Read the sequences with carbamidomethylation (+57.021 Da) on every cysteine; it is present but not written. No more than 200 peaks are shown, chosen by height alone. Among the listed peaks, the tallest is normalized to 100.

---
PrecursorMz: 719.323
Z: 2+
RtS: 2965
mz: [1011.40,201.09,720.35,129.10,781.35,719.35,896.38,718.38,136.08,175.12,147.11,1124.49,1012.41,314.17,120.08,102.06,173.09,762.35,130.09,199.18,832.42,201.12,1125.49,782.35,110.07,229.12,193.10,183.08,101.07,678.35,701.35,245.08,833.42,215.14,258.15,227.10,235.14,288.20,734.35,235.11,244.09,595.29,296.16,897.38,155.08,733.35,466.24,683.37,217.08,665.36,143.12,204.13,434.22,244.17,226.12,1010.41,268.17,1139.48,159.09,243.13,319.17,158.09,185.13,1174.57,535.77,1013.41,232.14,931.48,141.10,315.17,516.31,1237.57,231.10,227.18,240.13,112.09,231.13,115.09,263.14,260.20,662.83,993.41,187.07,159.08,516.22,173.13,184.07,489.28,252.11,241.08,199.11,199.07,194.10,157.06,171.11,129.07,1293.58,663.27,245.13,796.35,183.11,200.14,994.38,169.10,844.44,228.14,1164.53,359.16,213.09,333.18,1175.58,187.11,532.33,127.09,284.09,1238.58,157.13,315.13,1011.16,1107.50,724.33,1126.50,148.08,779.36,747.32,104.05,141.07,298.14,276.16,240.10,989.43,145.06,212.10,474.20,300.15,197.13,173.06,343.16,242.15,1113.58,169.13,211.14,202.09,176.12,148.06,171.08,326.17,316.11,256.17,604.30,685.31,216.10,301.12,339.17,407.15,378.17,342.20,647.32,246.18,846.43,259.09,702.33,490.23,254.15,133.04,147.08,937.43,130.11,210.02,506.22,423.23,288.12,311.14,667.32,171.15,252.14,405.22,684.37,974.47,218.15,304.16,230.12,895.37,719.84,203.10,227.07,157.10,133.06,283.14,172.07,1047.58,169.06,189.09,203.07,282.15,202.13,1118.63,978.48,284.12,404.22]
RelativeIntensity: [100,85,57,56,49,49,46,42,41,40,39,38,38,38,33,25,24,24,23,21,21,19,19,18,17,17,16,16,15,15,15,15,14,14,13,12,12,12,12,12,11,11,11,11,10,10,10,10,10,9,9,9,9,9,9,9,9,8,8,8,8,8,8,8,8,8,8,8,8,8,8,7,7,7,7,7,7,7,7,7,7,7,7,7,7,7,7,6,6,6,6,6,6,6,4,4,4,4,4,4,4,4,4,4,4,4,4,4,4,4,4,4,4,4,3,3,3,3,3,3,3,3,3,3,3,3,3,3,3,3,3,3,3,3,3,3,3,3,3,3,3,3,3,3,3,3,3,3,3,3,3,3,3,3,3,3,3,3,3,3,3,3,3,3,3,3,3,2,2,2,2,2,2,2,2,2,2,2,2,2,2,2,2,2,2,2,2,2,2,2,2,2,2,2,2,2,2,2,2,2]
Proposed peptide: EALIDN(+0.98)GEEFSGR (90%)
Elemental formula: C60H92N16O25; Theoretical neutral mass: 1436.6420 Da; Matched intensity: 43%; Backbone bonds with an ion: 11 of 12; Protein: Cytochrome P450 2C8 (CYP2C8, P10632); Residues: 85-97; Protein's organism: Homo sapiens; Residues whose order the peaks leave open: E1-A2
Marked peaks:
mz,ion
102.06,a1
112.09,Imm-R-NH3
120.08,Imm-F
145.06,int SG
157.13,int AL-CO
158.09,y1-NH3
159.08,int GE-CO
169.06,int GE-H2O
173.06,int N(+0.98)G
173.09,a2
175.12,y1
176.12,y1 M+1
183.08,b2-H2O
185.13,int AL
187.07,int GE
199.18,int LI-CO
201.09,b2
201.12,int ID-CO
202.13,int ID-CO M+1
227.18,int LI
229.12,int ID
231.10,int EE-CO
232.14,y2
235.11,int FS
241.08,int EE-H2O
259.09,int EE
296.16,b3-H2O
314.17,b3
315.17,b3 M+1
316.11,int GEE
319.17,y3
342.20,int LID
466.24,y4
595.29,y5
724.33,y6
781.35,y7
782.35,y7 M+1
896.38,y8
897.38,y8 M+1
994.38,y9-NH3
1011.40,y9
1012.41,y9 M+1
1013.41,y9 M+2
1124.49,y10
1125.49,y10 M+1
1126.50,y10 M+2
1237.57,y11
1238.58,y11 M+1

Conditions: The sample comes from Homo sapiens. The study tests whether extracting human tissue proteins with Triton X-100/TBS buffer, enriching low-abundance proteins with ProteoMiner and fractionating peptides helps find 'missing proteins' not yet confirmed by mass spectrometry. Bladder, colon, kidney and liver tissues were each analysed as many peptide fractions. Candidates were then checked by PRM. Sample details: material: liver tissue; method: LC-MS/MS, Q Exactive HF. The digest was prepared with trypsin. For these spectra the fragmentation method was HCD.